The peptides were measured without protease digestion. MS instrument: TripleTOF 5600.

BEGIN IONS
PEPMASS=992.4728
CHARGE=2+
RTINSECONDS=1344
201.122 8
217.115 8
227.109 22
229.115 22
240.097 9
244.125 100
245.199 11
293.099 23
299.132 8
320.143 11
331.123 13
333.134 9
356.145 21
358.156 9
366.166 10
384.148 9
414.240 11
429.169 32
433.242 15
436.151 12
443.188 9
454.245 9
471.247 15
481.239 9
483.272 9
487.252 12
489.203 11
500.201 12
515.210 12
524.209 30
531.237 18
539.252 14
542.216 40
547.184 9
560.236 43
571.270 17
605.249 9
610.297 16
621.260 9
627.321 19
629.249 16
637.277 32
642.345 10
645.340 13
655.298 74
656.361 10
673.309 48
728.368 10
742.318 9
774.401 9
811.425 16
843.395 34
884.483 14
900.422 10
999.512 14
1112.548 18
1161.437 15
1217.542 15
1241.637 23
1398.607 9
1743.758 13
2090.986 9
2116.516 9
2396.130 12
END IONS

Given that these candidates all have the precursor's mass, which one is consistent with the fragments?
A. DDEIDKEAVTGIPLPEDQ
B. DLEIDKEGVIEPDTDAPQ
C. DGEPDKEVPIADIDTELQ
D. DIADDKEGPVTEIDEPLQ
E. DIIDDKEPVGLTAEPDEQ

B (DLEIDKEGVIEPDTDAPQ).

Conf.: 99%
Fragment matches: y2 at 244.125; y5 at 531.237; b2 at 229.115; b3 at 358.156; b4 at 471.247; b7 at 843.395; b8 at 900.422; b9 at 999.512; b10 at 1112.548; b11 at 1241.637; y6-17 at 629.249; a2 at 201.122